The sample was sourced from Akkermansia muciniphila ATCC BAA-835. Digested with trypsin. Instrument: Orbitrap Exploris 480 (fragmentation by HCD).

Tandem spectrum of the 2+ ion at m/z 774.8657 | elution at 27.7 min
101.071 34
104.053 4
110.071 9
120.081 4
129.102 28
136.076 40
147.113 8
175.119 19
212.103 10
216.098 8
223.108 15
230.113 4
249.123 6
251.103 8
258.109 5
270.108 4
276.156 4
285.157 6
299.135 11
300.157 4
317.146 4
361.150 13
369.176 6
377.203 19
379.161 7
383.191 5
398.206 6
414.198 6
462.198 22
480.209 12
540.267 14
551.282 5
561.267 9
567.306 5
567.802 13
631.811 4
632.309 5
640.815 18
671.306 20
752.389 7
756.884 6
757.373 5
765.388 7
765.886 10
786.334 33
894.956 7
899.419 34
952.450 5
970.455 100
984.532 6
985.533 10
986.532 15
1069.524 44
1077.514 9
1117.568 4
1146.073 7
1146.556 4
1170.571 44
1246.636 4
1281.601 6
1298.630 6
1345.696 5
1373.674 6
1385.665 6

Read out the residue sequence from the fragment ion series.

The neutral mass calculated from the precursor m/z 774.8657 and charge 2+ is 1547.717 Da.

Here is the y series, read from the C-terminus and starting from water plus a proton (19.018):
y1 147.113: +128.095 = K
y2 276.156: +129.043 = E
y3 377.203: +101.047 = T
y4 540.267: +163.064 = Y
y5 671.306: +131.039 = M
y6 786.334: +115.028 = D
y7 899.419: +113.085 = L/I
y8 970.455: +71.036 = A
y9 1069.524: +99.069 = V
y10 1170.571: +101.047 = T
y11 1298.630: +128.059 = Q
y12 1385.665: +87.035 = S
How far from the last y ion to MH+? 163.06 = Y

b ions read from the N-terminal end; the starting point is a proton (1.007):
b2 251.103: +250.096 = tentatively C + F, or S + Y, order unknown
b3 379.161: +128.058 = Q
b4 480.209: +101.048 = T

The matched peptide reads YSQTVALDMYTEK and has a calculated mass of 1547.718 Da. The ladders do not distinguish L from I.

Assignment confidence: 99%
Labelled peaks:
m/z 147.113: y1+
m/z 276.156: y2+
m/z 377.203: y3+
m/z 540.267: y4+
m/z 671.306: y5+
m/z 786.334: y6+
m/z 899.419: y7+
m/z 970.455: y8+
m/z 1069.524: y9+
m/z 1170.571: y10+
m/z 1298.630: y11+
m/z 1385.665: y12+
m/z 251.103: b2+
m/z 379.161: b3+
m/z 480.209: b4+
m/z 129.102: y1-H2O+
m/z 952.450: y8-H2O+
m/z 1281.601: y11-NH3+
m/z 640.815: y11-H2O++
m/z 361.150: b3-H2O+
m/z 462.198: b4-H2O+
m/z 561.267: b5-H2O+
m/z 632.309: b6-H2O+
m/z 223.108: a2+
m/z 212.103: QT-H2O internal
m/z 216.098: SQ internal
m/z 230.113: QT internal
m/z 299.135: SQT-H2O internal
m/z 300.157: ALD internal
m/z 317.146: SQT internal
m/z 101.071: imm. Q
m/z 104.053: imm. M
m/z 136.076: imm. Y